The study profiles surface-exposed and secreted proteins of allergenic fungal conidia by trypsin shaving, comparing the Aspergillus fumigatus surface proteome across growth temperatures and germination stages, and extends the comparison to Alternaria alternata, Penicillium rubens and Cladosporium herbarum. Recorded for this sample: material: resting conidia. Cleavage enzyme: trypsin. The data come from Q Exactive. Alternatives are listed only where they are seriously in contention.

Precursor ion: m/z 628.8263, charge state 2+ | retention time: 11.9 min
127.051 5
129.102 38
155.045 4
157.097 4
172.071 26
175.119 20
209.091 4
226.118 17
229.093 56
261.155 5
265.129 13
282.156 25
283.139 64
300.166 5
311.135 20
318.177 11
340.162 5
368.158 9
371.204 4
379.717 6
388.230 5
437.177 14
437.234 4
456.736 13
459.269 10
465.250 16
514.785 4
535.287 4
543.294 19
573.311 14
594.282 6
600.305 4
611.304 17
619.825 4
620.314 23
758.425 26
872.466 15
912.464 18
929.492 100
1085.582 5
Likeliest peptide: GNGVGNKGNANVR
How sure: 99%
Molecular formula: C49H85N21O18 | Observed mass: 1255.638 Da | Termini: one end was not made by the enzyme
Ion assignments:
175.12  y1
388.23  y3
459.27  y4
573.31  y5
758.43  y7
379.72  y7^2+
872.47  y8
929.49  y9
465.25  y9^2+
514.79  y10^2+
1085.58  y11
543.29  y11^2+
172.07  b2
229.09  b3
371.20  y3-17
912.46  y9-17
456.74  y9-17^2+
155.05  b2-17
311.14  b4-17
368.16  b5-17
619.83  precursor-18^2+
620.31  precursor-17^2+
129.10  internal GV-28
157.10  internal GV
300.17  internal GNK